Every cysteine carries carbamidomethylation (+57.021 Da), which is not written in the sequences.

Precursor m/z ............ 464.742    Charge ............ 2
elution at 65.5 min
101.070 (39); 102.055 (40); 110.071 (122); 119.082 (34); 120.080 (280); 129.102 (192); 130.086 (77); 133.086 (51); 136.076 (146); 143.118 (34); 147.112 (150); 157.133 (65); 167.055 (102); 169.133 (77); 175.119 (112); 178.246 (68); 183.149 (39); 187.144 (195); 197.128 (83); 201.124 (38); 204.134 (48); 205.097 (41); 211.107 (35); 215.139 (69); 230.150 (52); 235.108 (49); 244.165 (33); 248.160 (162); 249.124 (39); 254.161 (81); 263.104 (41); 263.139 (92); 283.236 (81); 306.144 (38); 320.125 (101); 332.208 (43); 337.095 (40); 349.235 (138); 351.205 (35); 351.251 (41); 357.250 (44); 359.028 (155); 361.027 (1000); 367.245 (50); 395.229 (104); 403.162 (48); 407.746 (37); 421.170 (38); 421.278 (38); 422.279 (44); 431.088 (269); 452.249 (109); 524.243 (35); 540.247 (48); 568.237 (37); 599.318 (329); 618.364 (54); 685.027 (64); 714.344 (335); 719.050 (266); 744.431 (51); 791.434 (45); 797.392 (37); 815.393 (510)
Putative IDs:
- ITDFGFTK	0.99
Mods: none | Formula: C44H65N9O13 | Calculated monoisotopic mass: 927.4702 Da | Bonds covered: 7 of 7 | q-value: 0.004 | Neutral mass: 927.469 Da | Order not shown by the fragments: none
Marked peaks: {"imm(F)": 120.080, "y1-H2O": 129.102, "y1-NH3": 130.086, "y1": 147.112, "a2": 187.144, "b2-H2O": 197.128, "b2": 215.139, "y2-H2O": 230.150, "y2": 248.160, "internal GFT": 306.144, "internal DFG": 320.125, "y3": 395.229, "internal TDFG": 421.170, "y4": 452.249, "y5": 599.318, "y6": 714.344, "y7": 815.393}

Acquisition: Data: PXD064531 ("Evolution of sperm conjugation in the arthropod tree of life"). Sample conditions: organism: Cuerna striata; material: spermatostyles (pooled from several males); extract: SDS-PAGE gel slice, in-gel tryptic digest; fraction: gel slice 3. Digestion protease: trypsin. Instrument: Orbitrap Fusion Lumos.